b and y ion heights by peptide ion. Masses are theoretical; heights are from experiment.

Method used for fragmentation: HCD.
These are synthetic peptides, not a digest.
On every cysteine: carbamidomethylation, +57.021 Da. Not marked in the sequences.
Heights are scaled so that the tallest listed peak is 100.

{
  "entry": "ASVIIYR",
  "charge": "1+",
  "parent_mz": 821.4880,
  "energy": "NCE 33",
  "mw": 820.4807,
  "peak_list": [[175.119, 67, "y1"], [258.145, 46, "b3"], [338.182, 20, "y2"], [371.229, 100, "b4"], [451.266, 9, "y3"], [484.313, 24, "b5"]]
}

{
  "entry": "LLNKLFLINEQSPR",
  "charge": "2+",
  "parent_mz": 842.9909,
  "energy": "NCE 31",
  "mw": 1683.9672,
  "peak_list": [[175.119, 7, "y1"], [227.175, 6, "b2"], [272.172, 6, "y2"], [341.218, 5, "b3"], [359.204, 9, "y3"], [469.313, 52, "b4"], [487.262, 10, "y4"], [582.397, 19, "b5"], [729.466, 22, "b6"], [729.907, 22, "y12++"], [730.348, 43, "y6"], [786.449, 9, "y13++"], [842.550, 30, "b7"], [955.634, 7, "b8"], [956.516, 51, "y8"], [1103.584, 100, "y9"], [1216.668, 70, "y10"], [1458.806, 6, "y12"]]
}

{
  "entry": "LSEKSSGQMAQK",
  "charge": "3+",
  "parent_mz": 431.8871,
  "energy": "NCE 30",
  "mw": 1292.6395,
  "peak_list": [[147.113, 25, "y1"], [201.123, 12, "b2"], [275.171, 13, "y2"], [345.177, 3, "b7++"], [346.208, 26, "y3"], [409.206, 3, "b8++"], [474.726, 6, "b9++"], [477.249, 35, "y4"], [482.748, 42, "y9++"], [547.269, 12, "y10++"], [590.785, 100, "y11++"], [605.308, 2, "y5"], [662.329, 18, "y6"], [689.346, 3, "b7"], [749.361, 22, "y7"], [817.405, 8, "b8"], [836.393, 72, "y8"], [964.488, 14, "y9"]]
}

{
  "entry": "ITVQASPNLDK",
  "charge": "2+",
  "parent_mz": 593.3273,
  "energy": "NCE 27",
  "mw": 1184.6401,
  "peak_list": [[147.113, 4, "y1"], [215.139, 48, "b2"], [262.140, 10, "y2"], [293.663, 1, "y5++"], [314.207, 2, "b3"], [375.224, 3, "y3"], [436.727, 18, "y8++"], [442.266, 10, "b4"], [486.261, 43, "y9++"], [489.267, 2, "y4"], [513.303, 7, "b5"], [536.785, 8, "y10++"], [586.320, 33, "y5"], [600.335, 2, "b6"], [673.352, 54, "y6"], [744.389, 100, "y7"], [872.447, 67, "y8"], [924.515, 1, "b9"], [971.516, 52, "y9"], [1072.563, 16, "y10"]]
}

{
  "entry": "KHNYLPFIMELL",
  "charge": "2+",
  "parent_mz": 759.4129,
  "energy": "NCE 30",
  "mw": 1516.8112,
  "peak_list": [[132.102, 8, "y1"], [245.186, 34, "y2"], [266.161, 5, "b2"], [374.229, 4, "y3"], [377.206, 1, "b6++"], [380.204, 3, "b3"], [450.740, 16, "b7++"], [505.269, 5, "y4"], [507.282, 51, "b8++"], [543.267, 7, "b4"], [572.802, 41, "b9++"], [637.324, 100, "b10++"], [656.352, 42, "b5"], [693.866, 25, "b11++"], [753.404, 2, "b6"], [862.474, 11, "y7"], [900.473, 21, "b7"], [975.558, 2, "y8"], [1013.557, 41, "b8"], [1144.597, 16, "b9"], [1273.640, 28, "b10"], [1386.724, 1, "b11"]]
}

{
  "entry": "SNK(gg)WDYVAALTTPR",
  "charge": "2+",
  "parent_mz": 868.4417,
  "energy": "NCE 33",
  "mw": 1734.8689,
  "peak_list": [[175.119, 6, "y1"], [272.172, 23, "y2"], [373.219, 9, "y3"], [444.220, 40, "b3"], [474.267, 20, "y4"], [587.351, 24, "y5"], [630.299, 14, "b4"], [658.388, 23, "y6"], [729.425, 72, "y7"], [767.904, 8, "y12++"], [828.494, 49, "y8"], [991.557, 59, "y9"], [1007.458, 8, "b7"], [1106.584, 100, "y10"], [1292.663, 95, "y11"]]
}

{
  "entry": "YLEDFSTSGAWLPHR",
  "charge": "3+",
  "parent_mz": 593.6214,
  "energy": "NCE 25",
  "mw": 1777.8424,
  "peak_list": [[175.119, 5, "y1"], [205.119, 6, "y3++"], [277.155, 33, "b2"], [312.178, 4, "y2"], [354.701, 4, "y5++"], [406.197, 5, "b3"], [409.231, 77, "y3"], [418.730, 2, "y7++"], [462.246, 5, "y8++"], [512.770, 5, "y9++"], [521.224, 4, "b4"], [522.315, 22, "y4"], [556.286, 15, "y10++"], [629.820, 15, "y11++"], [668.293, 3, "b5"], [687.333, 22, "y12++"], [708.394, 21, "y5"], [751.855, 100, "y13++"], [779.431, 5, "y6"], [808.397, 24, "y14++"], [836.453, 14, "y7"], [923.485, 11, "y8"], [1000.426, 2, "b9"], [1024.532, 5, "y9"], [1071.463, 6, "b10"], [1111.564, 5, "y10"], [1257.542, 3, "b11"]]
}

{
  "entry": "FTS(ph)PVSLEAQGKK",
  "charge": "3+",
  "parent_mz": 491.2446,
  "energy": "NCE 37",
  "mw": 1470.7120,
  "peak_list": [[147.113, 39, "y1"], [249.123, 21, "b2"], [275.208, 21, "y2"], [332.229, 60, "y3"], [416.122, 24, "b3"], [430.745, 6, "y8++"], [460.288, 25, "y4"], [480.280, 3, "y9++"], [528.806, 8, "y10++"], [531.325, 90, "y5"], [612.243, 7, "b5"], [660.367, 82, "y6"], [773.452, 32, "y7"], [860.484, 100, "y8"], [959.552, 26, "y9"], [1056.605, 4, "y10"]]
}

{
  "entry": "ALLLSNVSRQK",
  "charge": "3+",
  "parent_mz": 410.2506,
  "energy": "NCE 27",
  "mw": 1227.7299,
  "peak_list": [[147.113, 5, "y1"], [185.128, 27, "b2"], [298.213, 4, "b3"], [309.190, 1, "y5++"], [366.212, 6, "y6++"], [409.728, 46, "y7++"], [431.272, 2, "y3"], [466.270, 63, "y8++"], [518.305, 17, "y4"], [522.812, 100, "y9++"], [579.354, 7, "y10++"], [617.373, 9, "y5"], [731.416, 11, "y6"], [818.448, 38, "y7"], [931.532, 4, "y8"]]
}

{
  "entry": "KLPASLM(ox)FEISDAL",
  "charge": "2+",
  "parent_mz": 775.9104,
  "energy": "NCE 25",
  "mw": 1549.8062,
  "peak_list": [[132.102, 9, "y1"], [203.139, 36, "y2"], [242.186, 37, "b2"], [318.166, 9, "y3"], [405.198, 28, "y4"], [410.276, 14, "b4"], [497.308, 9, "b5"], [517.273, 25, "b9++"], [518.282, 11, "y5"], [573.815, 31, "b10++"], [610.392, 13, "b6"], [617.331, 11, "b11++"], [647.325, 5, "y6"], [674.844, 83, "b12++"], [710.363, 100, "b13++"], [757.428, 25, "b7"], [794.393, 6, "y7"], [904.496, 10, "b8"], [941.428, 5, "y8"], [1033.539, 37, "b9"], [1054.513, 3, "y9"], [1146.623, 47, "b10"], [1233.655, 11, "b11"], [1309.634, 18, "y12"], [1348.682, 14, "b12"], [1419.719, 5, "b13"]]
}